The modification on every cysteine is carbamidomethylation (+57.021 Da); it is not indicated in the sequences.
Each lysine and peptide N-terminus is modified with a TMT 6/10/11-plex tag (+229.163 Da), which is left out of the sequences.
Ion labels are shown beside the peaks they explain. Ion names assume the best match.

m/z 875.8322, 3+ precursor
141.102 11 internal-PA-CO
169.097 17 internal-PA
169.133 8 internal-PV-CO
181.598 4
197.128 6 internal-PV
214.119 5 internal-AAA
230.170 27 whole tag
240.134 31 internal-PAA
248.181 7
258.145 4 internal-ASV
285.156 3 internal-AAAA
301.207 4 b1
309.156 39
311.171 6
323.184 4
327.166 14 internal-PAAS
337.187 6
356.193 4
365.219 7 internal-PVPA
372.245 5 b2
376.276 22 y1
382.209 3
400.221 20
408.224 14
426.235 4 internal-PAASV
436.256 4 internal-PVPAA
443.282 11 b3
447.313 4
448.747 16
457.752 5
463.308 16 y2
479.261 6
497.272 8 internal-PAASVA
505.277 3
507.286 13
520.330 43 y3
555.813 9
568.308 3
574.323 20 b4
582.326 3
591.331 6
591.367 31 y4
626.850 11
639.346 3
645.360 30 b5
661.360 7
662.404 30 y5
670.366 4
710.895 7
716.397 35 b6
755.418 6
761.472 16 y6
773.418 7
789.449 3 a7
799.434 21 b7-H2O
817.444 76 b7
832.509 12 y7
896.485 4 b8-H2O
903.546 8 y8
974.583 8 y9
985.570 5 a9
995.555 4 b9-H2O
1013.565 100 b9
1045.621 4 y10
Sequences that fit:
#1 AAAMAATPVPAASVAAAAAAVAAGSK, 99%
Chemical formula: C109[13C]8H199N29[15N]2O34S; Explained intensity: 75%; Cleavages seen: 18 of 25; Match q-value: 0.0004; Protein match: Guanylate cyclase soluble subunit alpha-2 (Gucy1a2, Q9WVI4); Location: 50-75

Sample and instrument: The sample derives from Rattus norvegicus. Sample conditions: material: whole brain. Protease for the digest: trypsin. Acquisition: HCD on Orbitrap Fusion.